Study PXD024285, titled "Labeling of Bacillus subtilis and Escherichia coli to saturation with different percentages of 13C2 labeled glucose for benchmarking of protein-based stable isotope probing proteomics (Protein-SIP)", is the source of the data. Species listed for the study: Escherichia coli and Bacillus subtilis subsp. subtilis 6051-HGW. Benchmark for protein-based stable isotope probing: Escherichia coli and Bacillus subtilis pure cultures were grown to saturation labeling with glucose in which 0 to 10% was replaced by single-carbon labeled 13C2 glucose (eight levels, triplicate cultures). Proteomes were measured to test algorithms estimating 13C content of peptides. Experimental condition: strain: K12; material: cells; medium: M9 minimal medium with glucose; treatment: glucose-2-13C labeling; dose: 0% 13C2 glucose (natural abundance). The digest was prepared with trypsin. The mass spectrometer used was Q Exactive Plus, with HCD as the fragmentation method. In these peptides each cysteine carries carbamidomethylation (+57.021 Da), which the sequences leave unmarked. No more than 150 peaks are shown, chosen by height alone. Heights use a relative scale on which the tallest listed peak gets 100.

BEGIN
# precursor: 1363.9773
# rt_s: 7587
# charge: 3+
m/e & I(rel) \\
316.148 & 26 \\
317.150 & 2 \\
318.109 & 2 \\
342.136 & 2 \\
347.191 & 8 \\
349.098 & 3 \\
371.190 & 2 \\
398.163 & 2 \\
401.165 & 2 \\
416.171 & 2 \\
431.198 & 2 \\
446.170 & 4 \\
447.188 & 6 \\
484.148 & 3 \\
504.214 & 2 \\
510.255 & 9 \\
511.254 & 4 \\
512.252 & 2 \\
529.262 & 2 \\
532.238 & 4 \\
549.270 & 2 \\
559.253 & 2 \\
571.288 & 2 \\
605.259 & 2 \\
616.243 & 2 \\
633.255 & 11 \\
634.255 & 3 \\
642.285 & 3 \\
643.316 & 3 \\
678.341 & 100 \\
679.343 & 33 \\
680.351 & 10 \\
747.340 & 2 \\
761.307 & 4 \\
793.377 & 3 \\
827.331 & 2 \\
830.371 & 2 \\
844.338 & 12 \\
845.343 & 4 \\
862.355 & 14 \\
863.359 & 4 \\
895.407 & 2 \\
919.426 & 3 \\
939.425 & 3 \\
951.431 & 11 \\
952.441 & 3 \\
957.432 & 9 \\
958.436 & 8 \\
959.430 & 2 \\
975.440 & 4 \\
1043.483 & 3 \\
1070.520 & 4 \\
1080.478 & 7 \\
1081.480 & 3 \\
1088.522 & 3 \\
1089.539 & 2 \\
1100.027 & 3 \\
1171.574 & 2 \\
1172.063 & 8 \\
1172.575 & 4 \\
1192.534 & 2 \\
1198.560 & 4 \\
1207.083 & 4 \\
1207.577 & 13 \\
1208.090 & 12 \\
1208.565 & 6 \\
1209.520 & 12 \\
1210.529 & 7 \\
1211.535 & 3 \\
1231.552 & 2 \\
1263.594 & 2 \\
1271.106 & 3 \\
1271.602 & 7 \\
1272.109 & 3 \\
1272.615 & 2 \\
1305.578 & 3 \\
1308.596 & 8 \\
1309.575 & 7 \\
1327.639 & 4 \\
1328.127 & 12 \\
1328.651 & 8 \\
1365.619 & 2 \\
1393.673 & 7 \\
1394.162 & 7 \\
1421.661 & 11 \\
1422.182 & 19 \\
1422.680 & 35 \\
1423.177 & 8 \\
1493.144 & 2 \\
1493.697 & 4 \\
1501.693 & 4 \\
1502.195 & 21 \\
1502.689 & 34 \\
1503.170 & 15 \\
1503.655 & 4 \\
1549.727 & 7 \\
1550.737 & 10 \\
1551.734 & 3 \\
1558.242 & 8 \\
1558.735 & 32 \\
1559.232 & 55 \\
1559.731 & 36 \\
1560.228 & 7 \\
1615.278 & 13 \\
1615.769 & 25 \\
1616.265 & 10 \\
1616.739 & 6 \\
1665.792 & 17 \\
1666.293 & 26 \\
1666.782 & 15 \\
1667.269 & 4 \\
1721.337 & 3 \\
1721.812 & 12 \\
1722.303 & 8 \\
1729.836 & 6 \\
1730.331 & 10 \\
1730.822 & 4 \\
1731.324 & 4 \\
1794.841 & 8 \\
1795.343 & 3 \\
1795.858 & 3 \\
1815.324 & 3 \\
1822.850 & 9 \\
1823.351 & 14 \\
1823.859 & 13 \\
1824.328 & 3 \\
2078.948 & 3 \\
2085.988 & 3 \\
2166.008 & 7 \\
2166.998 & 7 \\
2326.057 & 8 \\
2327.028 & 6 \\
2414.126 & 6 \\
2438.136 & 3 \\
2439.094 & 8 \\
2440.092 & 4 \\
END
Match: SDLMGEQTILCGMLQAGSLLCFDKLVEEGTDPAYAEK (99%)
Chemical formula: C175H281N43O61S4
Precursor error: +0.2 ppm
Backbone bonds with an ion: 22 of 36
Protein: Ketol-acid reductoisomerase (NADP(+)) (ilvC, P58256)
Location: 216-252
Protein's organism: Escherichia coli
Marked peaks: y3 +AEK = 347.191 | y4 +Y = 510.255 | y6 +PA = 678.341 | y7 +D = 793.377 | y9 +GT = 951.431 | y10 +E = 1080.478 | y11 +E = 1209.520 | y11²⁺ = 605.259 | y12 +V = 1308.596 | y13 +L = 1421.661 | y21²⁺ = 1171.574 | y22²⁺ +A = 1207.083 | y23²⁺ +Q = 1271.106 | y24²⁺ +L = 1327.639 | y27²⁺ +CGM = 1501.693 | y28²⁺ +L = 1558.242 | b3 +SDL = 316.148 | b4 +M = 447.188 | b5 +G = 504.214 | b6 +E = 633.255 | b7 +Q = 761.307 | b8 +T = 862.355 | b9 +I = 975.440 | b10 +L = 1088.522 | b12 +CG = 1305.578 | b14 +ML = 1549.727 | y10-NH3²⁺ = 532.238 | y16-NH3 = 1794.841 | y22-NH3²⁺ = 1198.560 | b8-H2O = 844.338 | b9-H2O = 957.432 | b10-H2O = 1070.520 | b11-NH3 = 1231.552 | int(MGE) = 318.109 | int(CGM) = 349.098 | int(MGEQ) = 446.170 | b3 13C = 317.150 | y4 13C = 511.254 | b6 13C = 634.255 | y6 13C = 679.343 | y6 13C2 = 680.351 | b8-H2O 13C = 845.343 | b8 13C = 863.359 | y9 13C = 952.441 | b9-H2O 13C = 958.436 | y10 13C = 1081.480 | y11 13C = 1210.529 | y11 13C2 = 1211.535 | y23²⁺ 13C = 1271.602 | y23²⁺ 13C2 = 1272.109 | y23²⁺ 13C3 = 1272.615 | b14 13C = 1550.737 | b14 13C2 = 1551.734 | y16-NH3 13C = 1795.858